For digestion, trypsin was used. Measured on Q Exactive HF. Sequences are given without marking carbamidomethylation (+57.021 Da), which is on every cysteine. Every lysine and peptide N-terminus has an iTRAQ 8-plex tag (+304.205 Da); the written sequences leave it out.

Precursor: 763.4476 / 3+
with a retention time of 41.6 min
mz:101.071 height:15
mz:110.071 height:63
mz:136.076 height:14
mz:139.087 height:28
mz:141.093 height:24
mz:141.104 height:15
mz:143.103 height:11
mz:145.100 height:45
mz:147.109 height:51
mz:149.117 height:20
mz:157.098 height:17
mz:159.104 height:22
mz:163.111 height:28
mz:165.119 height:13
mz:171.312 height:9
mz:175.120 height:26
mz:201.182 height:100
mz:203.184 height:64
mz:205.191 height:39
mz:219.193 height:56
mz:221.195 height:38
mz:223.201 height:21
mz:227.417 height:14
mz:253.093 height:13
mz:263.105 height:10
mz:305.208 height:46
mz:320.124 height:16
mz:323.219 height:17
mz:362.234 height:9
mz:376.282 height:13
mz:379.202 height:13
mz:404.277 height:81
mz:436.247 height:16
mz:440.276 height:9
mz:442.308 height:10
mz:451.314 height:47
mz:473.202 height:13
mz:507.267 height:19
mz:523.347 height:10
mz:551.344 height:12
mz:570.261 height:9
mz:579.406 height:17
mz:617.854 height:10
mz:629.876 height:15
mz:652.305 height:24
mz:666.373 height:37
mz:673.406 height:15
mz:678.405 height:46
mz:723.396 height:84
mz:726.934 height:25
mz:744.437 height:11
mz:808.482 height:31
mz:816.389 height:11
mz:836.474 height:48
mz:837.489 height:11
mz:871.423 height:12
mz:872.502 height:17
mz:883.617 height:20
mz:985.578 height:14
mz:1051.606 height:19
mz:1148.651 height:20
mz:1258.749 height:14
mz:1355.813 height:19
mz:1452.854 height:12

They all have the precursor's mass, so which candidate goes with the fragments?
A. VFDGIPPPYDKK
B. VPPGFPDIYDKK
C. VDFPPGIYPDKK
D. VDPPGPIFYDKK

Choice A, VFDGIPPPYDKK. Matching the b and y ions to the spectrum gives 14 for A, 4 for B, 7 for C and 4 for D.

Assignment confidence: confident, 99%
Fragment assignments: b4 at 723.396, b1 at 404.277, b5 at 836.474, y1 at 451.314, whole tag at 305.208, y6(2+) at 678.405, b3 at 666.373, a5 at 808.482, y7(2+) at 726.934, y2 at 883.617, y6 at 1355.813, y5(2+) at 629.876, imm(Y) at 136.076, y5 at 1258.749, int(PPYD) at 473.202, a1 at 376.282, y7 at 1452.854, b2 at 551.344, a2 at 523.347, y2(2+) at 442.308